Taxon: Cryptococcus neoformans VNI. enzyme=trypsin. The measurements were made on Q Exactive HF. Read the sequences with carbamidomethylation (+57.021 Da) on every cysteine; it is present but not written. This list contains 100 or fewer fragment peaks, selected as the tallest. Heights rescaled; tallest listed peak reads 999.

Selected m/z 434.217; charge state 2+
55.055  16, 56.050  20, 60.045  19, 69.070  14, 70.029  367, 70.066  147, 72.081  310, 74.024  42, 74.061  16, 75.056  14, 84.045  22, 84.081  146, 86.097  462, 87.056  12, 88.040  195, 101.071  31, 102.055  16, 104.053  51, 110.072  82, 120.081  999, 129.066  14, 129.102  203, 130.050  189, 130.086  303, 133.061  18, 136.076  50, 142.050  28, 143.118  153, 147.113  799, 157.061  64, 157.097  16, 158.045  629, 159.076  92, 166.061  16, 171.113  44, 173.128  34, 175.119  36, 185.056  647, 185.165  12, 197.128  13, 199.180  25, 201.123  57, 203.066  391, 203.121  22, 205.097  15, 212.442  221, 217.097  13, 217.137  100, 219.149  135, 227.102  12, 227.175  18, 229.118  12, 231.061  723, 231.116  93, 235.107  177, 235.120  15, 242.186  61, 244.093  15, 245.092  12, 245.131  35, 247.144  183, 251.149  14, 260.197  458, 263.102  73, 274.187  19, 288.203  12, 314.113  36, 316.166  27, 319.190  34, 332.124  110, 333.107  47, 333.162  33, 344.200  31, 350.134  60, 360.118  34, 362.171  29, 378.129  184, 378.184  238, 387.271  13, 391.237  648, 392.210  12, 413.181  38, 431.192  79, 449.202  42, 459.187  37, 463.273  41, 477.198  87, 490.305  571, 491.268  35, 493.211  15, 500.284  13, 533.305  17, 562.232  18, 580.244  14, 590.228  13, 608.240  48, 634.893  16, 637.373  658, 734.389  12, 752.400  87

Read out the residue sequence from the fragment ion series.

The precursor m/z of 434.217 at charge 2+ translates to a neutral mass of 866.419 Da.

Stepping through the y ions from the C-terminus, beginning from water plus a proton (19.018):
y1 147.113: +128.095 = K
y2 260.197: +113.084 = L/I
y3 391.237: +131.040 = M
y4 490.305: +99.068 = V
y5 637.373: +147.068 = F
y6 752.400: +115.027 = D
Remainder from the last y ion to MH+: 115.03 = a gap consistent with D

b series, read from the N-terminus, starting from a proton (1.007):
b2 231.061: +230.054 = a gap consistent with D + D
b3 378.129: +147.068 = F
b4 477.198: +99.069 = V
b5 608.240: +131.042 = M
Last b ion to MH+ minus water: 241.18 = a mass that would fit K + L/I

Partial sequence: {115.03}DFVMLK. I and L are not distinguished.

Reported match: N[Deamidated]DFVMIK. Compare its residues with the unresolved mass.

N[Deamidated] weighs 115.027, for the gap of 115.03.
Calculated mass 866.421 Da; observed 866.419 Da.

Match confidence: very strong
Assigned peaks: 72.081 = imm V | 84.081 = imm K-NH3 | 86.097 = imm L/I | 88.040 = a1 | 104.053 = imm M | 120.081 = imm F | 129.102 = y1-H2O | 130.086 = y1-NH3 | 147.113 = y1 | 203.066 = a2 | 203.121 = int. VM-CO | 217.137 = int. MI-CO | 219.149 = int. FV-CO | 231.061 = b2 | 231.116 = int. VM | 235.107 = int. DF-CO | 242.186 = y2-H2O | 245.131 = int. MI | 247.144 = int. FV | 260.197 = y2 | 263.102 = int. DF | 319.190 = y5++ | 344.200 = int. VMI | 350.134 = a3 | 360.118 = b3-H2O | 362.171 = int. DFV | 378.129 = b3 | 378.184 = int. FVM | 391.237 = y3 | 449.202 = a4 | 459.187 = b4-H2O | 477.198 = b4 | 490.305 = y4 | 491.268 = int. FVMI | 493.211 = int. DFVM | 580.244 = a5 | 590.228 = b5-H2O | 608.240 = b5 | 637.373 = y5 | 734.389 = y6-H2O | 752.400 = y6